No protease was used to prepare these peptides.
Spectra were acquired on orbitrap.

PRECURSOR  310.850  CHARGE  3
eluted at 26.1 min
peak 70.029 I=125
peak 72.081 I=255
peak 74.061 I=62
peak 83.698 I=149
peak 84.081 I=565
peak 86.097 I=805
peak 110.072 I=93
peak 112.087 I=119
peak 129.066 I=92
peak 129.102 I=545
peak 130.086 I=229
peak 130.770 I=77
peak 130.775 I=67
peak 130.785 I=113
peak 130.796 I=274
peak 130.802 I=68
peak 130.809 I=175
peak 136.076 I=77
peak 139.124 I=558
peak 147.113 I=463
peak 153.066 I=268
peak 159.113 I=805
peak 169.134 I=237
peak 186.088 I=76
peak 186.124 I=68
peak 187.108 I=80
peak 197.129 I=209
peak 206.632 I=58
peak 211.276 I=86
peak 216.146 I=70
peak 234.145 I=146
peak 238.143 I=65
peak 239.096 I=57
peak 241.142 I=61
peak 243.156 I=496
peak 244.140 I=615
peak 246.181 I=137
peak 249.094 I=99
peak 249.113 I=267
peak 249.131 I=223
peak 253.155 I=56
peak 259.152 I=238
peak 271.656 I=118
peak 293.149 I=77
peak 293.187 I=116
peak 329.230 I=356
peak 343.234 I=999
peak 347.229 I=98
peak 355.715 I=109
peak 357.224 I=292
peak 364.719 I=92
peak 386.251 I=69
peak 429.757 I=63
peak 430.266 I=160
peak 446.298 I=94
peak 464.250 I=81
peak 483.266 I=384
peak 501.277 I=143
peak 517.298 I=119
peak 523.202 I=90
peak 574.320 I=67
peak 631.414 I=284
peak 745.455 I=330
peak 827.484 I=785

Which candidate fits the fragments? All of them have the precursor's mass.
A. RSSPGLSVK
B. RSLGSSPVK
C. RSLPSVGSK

Answer: B, RSLGSSPVK.

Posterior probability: 0.99
Labelled peaks: 343.234: y3, 86.097: imm L/I, 244.140: b2, 84.081: imm K-NH3, 129.102: y1-H2O, 147.113: y1, 483.266: b5-H2O, 329.230: a3, 357.224: b3, 72.081: imm V, 259.152: y5^2, 130.086: y1-NH3, 430.266: y4, 501.277: b5, 246.181: y2, 517.298: y5, 112.087: imm R-NH3, 216.146: a2, 574.320: y6, 74.061: y1^2, 206.632: y4-H2O^2
Likely also present: SVNGKVLSK (3+, m/z 311.19): 187.108: b2, 234.145: y2, 347.229: y3, 446.298: y4, 631.414: y6, 745.455: y7